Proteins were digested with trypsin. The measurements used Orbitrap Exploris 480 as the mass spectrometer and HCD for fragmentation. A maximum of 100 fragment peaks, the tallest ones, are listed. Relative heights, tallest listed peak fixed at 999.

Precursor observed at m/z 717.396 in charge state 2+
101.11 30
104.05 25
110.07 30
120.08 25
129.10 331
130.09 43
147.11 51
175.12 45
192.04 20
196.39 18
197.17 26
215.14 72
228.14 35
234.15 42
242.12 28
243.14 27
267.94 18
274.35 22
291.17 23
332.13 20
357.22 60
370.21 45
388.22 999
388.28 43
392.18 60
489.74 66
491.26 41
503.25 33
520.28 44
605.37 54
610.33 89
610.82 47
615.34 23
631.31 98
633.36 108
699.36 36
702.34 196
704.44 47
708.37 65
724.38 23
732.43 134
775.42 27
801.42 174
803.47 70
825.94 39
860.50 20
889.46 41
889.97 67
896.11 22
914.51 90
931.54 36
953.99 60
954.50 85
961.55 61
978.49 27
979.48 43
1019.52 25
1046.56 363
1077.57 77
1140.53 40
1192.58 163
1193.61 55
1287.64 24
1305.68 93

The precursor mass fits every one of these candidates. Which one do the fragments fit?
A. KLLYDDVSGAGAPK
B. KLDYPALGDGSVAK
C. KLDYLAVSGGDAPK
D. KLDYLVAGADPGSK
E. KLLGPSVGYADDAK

Option D.

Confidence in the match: 90%
Fragment matches:
388.22  y4+
1046.56  b10+
129.10  y1-H2O+
702.34  y8+
801.42  y9+
1192.58  y12+
732.43  b6+
633.36  b5+
631.31  y7+
1305.68  y13+
914.51  y10+
1077.57  y11+
803.47  b7+
708.37  prec-H2O++
357.22  b3+
392.18  internal LDY
605.37  a5+
147.11  y1+
704.44  a6+
370.21  y4-H2O+
520.28  b4+
130.09  y1-NH3+
234.15  y2+
931.54  b9+
228.14  internal VAG
503.25  y5+
101.11  a1+
242.12  internal PGS
291.17  y3+
615.34  b5-H2O+
860.50  b8+